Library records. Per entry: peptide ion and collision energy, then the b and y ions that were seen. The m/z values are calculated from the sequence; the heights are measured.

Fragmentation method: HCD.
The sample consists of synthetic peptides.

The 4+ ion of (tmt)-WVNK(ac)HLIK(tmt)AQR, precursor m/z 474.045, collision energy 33
175.119 18 y1
365.571 19 y7(3+)
366.240 25 y4(2+)
374.215 5 y3
400.237 8 b4(2+)
416.250 20 b1
422.273 6 y8(3+)
422.782 57 y5(2+)
468.766 18 b5(2+)
479.324 100 y6(2+)
507.322 5 b8(3+)
515.318 18 b2
525.308 7 b6(2+)
547.853 60 y7(2+)
629.361 25 b3
632.906 10 y8(2+)
689.928 7 y9(2+)
799.466 22 b4

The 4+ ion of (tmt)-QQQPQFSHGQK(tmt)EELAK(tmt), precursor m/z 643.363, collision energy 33
120.081 11 Imm-F
358.229 9 b1
376.276 10 y1
447.313 10 y2
486.287 26 b2
499.965 25 y9(3+)
528.975 5 y10(3+)
560.397 11 y3
577.998 9 y11(3+)
588.374 15 y6(2+)
605.812 5 b8(2+)
614.346 84 b3
652.403 12 y7(2+)
653.035 30 y13(3+)
671.018 9 b13(3+)
680.914 100 y8(2+)
689.440 5 y4
698.352 5 b10(2+)
708.713 4 b14(3+)
749.443 56 y9(2+)
792.959 62 y10(2+)
818.482 8 y5
839.457 24 b5
866.493 46 y11(2+)
930.523 4 y12(2+)
979.049 26 y13(2+)
986.526 9 b6
1073.558 17 b7

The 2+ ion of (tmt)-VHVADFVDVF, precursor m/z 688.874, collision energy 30
166.086 2 y1
265.155 3 y2
329.239 1 b1
376.219 31 b5(2+)
449.753 27 b6(2+)
466.298 4 b2
499.287 7 b7(2+)
556.801 100 b8(2+)
565.366 6 b3
606.335 2 b9(2+)
636.403 5 b4
751.430 7 b5
898.498 5 b6
997.567 3 b7
1112.594 6 b8

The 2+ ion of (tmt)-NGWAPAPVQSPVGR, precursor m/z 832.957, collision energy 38
175.119 30 y1
232.140 7 y2
331.209 4 y3
344.213 47 b1
401.235 71 b2
420.240 2 y8(2+)
428.262 29 y4
515.294 16 y5
587.314 100 b3
643.352 10 y6
658.351 88 b4
742.421 3 y7
755.404 8 b5
826.441 46 b6
839.473 34 y8
910.510 8 y9
1007.563 96 y10
1022.562 10 b8
1078.600 37 y11
1150.621 4 b9
1237.653 3 b10
1264.680 9 y12
1321.701 15 y13

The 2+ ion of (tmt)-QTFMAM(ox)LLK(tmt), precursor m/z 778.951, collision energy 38
358.229 93 b1
376.276 100 y1
459.276 46 b2
489.360 43 y2
602.444 26 y3
606.345 44 b3
737.385 40 b4
749.479 2 y4
808.422 34 b5
820.516 2 y5
951.557 3 y6
955.458 5 b6
1068.542 2 b7
1098.625 1 y7
1181.626 1 b8
1199.673 1 y8